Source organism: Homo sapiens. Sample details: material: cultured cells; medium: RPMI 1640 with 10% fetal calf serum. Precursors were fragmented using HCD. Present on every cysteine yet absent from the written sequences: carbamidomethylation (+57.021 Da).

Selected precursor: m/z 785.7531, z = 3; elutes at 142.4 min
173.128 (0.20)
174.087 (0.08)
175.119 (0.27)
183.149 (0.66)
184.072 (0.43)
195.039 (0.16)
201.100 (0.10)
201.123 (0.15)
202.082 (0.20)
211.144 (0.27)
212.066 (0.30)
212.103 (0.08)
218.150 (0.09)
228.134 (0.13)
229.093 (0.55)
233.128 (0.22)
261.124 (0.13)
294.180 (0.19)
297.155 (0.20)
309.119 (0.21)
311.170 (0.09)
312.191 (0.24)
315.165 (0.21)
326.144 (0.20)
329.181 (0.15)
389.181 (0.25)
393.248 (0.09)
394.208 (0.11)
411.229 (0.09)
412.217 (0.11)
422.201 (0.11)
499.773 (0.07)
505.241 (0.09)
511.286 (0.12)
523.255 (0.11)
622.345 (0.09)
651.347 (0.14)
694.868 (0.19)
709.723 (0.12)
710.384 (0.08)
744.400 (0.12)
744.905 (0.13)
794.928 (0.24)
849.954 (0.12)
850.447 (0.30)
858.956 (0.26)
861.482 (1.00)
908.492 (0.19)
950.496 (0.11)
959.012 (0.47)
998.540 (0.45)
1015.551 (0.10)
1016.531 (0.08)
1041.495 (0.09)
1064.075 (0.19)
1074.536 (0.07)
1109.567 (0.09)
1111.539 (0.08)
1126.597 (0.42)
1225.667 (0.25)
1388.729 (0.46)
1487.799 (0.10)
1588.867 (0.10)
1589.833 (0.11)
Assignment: NNPITVQTVYVQHPITFLDR
Reliability: 99%
Alternative assignments: none close
Modified residues: none | Molecular formula: C107H167N29O31 | Monoisotopic mass: 2354.2383 Da | Bonds covered: 14 of 19 | Source protein: Lipopolysaccharide-induced tumor necrosis factor-alpha factor (LITAF, Q99732) | Taxon: Homo sapiens | Precursor neutral mass: 2354.237 Da | Order not fixed by the main ion series: P14-I15, T16-D19
Fragment matches:
173.128 (0.20) [int(TV-CO)]
174.087 (0.08) [?]
175.119 (0.27) [y1]
183.149 (0.66) [int(PI-CO)]
184.072 (0.43) [?]
195.039 (0.16) [?]
201.100 (0.10) [a2]
201.123 (0.15) [int(TV)]
202.082 (0.20) [?]
211.144 (0.27) [int(PI)]
212.066 (0.30) [b2-NH3]
212.103 (0.08) [int(NP)]
218.150 (0.09) [?]
228.134 (0.13) [int(VQ)]
229.093 (0.55) [b2]
233.128 (0.22) [?]
261.124 (0.13) [?]
294.180 (0.19) [int(PIT-H2O)]
297.155 (0.20) [?]
309.119 (0.21) [b3-NH3]
311.170 (0.09) [int(TVQ-H2O)]
312.191 (0.24) [int(PIT)]
315.165 (0.21) [?]
326.144 (0.20) [b3]
329.181 (0.15) [int(TVQ)]
389.181 (0.25) [?]
393.248 (0.09) [?]
394.208 (0.11) [?]
411.229 (0.09) [?]
412.217 (0.11) [?]
422.201 (0.11) [b4-NH3]
499.773 (0.07) [y8^2]
505.241 (0.09) [?]
511.286 (0.12) [?]
523.255 (0.11) [b5-NH3]
622.345 (0.09) [?]
651.347 (0.14) [y5]
694.868 (0.19) [y11^2]
709.723 (0.12) [y18^3]
710.384 (0.08) [?]
744.400 (0.12) [y12^2]
744.905 (0.13) [y12^2 13C]
794.928 (0.24) [y13^2]
849.954 (0.12) [y14-H2O^2]
850.447 (0.30) [b8-H2O]
858.956 (0.26) [y14^2]
861.482 (1.00) [y7]
908.492 (0.19) [y15^2]
950.496 (0.11) [b9-NH3]
959.012 (0.47) [y16^2]
998.540 (0.45) [y8]
1015.551 (0.10) [y17^2]
1016.531 (0.08) [?]
1041.495 (0.09) [?]
1064.075 (0.19) [y18^2]
1074.536 (0.07) [?]
1109.567 (0.09) [y9-NH3]
1111.539 (0.08) [?]
1126.597 (0.42) [y9]
1225.667 (0.25) [y10]
1388.729 (0.46) [y11]
1487.799 (0.10) [y12]
1588.867 (0.10) [?]
1589.833 (0.11) [?]